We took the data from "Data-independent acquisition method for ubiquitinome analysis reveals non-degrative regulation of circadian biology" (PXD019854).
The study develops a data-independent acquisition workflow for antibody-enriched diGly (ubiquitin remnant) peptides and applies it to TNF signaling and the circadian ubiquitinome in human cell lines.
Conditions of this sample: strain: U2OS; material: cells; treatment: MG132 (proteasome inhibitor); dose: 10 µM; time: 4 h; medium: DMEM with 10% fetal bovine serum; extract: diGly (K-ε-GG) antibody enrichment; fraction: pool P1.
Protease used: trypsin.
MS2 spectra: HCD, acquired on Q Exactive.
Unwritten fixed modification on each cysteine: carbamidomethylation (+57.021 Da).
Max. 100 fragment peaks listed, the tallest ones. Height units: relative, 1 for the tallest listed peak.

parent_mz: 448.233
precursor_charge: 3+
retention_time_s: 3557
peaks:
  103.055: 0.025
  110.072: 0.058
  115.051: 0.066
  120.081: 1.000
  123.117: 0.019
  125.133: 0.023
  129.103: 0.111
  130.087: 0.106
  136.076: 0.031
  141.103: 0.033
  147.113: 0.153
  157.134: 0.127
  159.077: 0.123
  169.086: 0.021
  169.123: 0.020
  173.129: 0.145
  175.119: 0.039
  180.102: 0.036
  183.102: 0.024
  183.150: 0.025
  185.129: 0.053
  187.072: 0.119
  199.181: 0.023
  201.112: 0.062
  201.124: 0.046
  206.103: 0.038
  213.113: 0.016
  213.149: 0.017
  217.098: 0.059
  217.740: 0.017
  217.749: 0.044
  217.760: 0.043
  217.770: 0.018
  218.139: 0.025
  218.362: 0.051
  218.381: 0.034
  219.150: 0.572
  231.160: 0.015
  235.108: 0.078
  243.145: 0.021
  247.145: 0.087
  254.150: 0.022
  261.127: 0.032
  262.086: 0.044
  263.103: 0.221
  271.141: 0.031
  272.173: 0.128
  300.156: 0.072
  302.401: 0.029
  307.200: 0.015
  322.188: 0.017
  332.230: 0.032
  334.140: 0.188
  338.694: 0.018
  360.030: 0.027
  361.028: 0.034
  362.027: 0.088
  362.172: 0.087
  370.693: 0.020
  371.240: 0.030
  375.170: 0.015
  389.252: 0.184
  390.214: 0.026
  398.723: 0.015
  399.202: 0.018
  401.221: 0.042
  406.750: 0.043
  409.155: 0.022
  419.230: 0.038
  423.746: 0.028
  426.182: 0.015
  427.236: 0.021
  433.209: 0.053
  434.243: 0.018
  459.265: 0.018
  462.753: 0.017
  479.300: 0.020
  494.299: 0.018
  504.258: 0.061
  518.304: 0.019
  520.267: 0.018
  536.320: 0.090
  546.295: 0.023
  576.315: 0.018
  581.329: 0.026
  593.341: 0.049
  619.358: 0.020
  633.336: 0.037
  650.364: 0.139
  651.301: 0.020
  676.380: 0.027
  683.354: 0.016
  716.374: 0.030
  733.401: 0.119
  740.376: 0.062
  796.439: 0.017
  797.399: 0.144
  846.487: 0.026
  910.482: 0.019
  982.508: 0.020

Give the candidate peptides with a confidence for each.
VFDAIM[Oxidation]NFK[GG]K
P(correct): 0.99
Also possible: n/a

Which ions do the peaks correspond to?
immonium F = 120.08; y1-H2O+ = 129.10; y1-NH3+ = 130.09; y1+ = 147.11; int(AI-CO) = 157.13; int(DA-CO) = 159.08; int(AI) = 185.13; int(DA) = 187.07; a2+ = 219.15; int(FD-CO) = 235.11; b2+ = 247.15; int(IM[Oxidation]) = 261.13; int(M[Oxidation]N) = 262.09; int(FD) = 263.10; int(DAI) = 300.16; int(FDA) = 334.14; b3+ = 362.17; y2-H2O+ = 371.24; int(IM[Oxidation]N) = 375.17; y2+ = 389.25; int(FK[GG]) = 390.21; y5++ = 399.20; int(M[Oxidation]NF) = 409.16; b4+ = 433.21; int(NFK[GG]) = 504.26; y3+ = 536.32; b5+ = 546.30; y4-NH3+ = 633.34; y4+ = 650.36; y5-CH4SO+ = 733.40; y5+ = 797.40; y6-CH4SO+ = 846.49; y6+ = 910.48

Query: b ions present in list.
b2, b3, b4 and b5.

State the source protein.
Elongation factor 2 (EEF2, P13639), residues 300 to 309.

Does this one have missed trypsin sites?
No site was missed.